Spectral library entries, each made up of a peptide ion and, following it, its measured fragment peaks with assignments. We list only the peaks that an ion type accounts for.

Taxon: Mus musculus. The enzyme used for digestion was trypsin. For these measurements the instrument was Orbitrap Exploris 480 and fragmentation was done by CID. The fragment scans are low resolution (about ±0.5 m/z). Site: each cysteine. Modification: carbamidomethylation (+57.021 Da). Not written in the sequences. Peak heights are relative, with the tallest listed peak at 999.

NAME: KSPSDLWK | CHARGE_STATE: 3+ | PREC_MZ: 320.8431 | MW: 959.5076
peak_mz,int,Annotation
258.02,999,b5++
333.10,809,y2
446.23,676,y3
223.52,617,y3++
281.11,434,y4++
561.27,399,y4
515.24,366,b5
447.37,171,y3 13C
400.15,169,b4
Estimated confidence: probable